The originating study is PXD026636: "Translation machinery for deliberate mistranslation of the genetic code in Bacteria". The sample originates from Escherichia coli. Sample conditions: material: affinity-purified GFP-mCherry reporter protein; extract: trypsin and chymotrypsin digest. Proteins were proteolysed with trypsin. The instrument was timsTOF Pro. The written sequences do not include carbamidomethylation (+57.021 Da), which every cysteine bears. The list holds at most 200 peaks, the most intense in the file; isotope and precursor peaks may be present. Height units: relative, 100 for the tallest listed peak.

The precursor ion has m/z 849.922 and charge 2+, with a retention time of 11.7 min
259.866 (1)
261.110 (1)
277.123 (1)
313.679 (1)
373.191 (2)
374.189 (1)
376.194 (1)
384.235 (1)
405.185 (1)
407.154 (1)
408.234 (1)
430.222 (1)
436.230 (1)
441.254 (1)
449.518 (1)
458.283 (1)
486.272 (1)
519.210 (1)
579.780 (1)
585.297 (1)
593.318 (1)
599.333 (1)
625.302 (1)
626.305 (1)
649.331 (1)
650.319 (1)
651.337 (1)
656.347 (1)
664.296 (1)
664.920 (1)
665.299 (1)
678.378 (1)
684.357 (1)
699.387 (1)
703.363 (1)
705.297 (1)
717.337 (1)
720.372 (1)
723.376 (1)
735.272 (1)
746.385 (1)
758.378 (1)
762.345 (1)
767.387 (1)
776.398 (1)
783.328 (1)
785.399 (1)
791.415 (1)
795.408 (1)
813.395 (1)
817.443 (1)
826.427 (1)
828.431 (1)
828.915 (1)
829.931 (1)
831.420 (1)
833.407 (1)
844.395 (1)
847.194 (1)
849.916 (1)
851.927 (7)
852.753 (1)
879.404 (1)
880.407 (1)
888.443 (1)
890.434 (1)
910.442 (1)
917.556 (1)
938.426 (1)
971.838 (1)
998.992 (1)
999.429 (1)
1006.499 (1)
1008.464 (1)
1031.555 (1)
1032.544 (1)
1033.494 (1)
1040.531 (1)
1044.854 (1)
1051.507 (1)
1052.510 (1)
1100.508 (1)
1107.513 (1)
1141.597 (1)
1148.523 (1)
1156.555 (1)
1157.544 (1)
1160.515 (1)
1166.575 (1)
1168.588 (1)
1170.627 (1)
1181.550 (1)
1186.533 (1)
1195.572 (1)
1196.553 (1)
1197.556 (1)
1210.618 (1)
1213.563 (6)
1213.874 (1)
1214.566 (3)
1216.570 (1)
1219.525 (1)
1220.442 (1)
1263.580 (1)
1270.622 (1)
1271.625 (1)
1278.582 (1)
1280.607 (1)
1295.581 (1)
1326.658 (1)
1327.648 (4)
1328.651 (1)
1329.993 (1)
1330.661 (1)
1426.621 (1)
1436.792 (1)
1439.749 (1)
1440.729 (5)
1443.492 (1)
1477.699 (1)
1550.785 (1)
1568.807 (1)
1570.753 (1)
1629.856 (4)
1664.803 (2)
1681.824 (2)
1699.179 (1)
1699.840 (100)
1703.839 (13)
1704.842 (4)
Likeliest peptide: MQLIGGTWYGGEMKK (0.60); or other (0.40)
Peak identities: 373.191 = b_3, 458.283 = a_4, 486.272 = b_4, 649.331 = y_6, 720.372 = y_13^2+, 849.916 = prec^2+, 1033.494 = b_9-NH3, 1107.513 = b_10, 1156.555 = y_10, 1195.572 = y_11-H2O, 1196.553 = y_11-NH3, 1197.556 = y_11-NH3 isotope, 1213.563 = y_11, 1214.566 = y_11 isotope, 1326.658 = y_12, 1439.749 = y_13, 1550.785 = y_14-NH3